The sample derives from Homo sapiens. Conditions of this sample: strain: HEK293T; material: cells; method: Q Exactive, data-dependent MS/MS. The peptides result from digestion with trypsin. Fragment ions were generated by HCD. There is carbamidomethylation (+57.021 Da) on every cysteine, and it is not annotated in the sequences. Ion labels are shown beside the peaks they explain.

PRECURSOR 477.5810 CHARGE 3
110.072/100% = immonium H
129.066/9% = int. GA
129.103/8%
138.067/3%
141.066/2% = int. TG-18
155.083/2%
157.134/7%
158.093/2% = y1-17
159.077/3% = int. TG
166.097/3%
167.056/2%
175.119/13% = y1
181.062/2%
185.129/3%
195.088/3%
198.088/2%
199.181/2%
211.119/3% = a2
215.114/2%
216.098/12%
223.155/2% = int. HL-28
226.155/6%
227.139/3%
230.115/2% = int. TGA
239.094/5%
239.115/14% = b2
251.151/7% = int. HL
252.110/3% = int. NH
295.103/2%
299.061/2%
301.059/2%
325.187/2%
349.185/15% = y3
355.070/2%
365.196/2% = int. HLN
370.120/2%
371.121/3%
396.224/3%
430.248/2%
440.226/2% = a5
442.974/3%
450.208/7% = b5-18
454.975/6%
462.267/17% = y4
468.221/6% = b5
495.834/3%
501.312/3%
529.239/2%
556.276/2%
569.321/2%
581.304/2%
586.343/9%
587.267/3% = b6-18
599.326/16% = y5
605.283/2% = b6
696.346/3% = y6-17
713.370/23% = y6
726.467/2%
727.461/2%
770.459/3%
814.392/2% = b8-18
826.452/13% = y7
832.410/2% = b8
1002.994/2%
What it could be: {"HTGATHLNHLSSR": "99%"}
PTMs: none
Calculated mass: 1429.7175 Da
Error: +2.6 ppm
Share of listed intensity explained: 69%
Cleavages seen: 8 of 12
Neutral mass: 1429.721 Da
Residues whose order the peaks leave open: H1-T2, G3-T5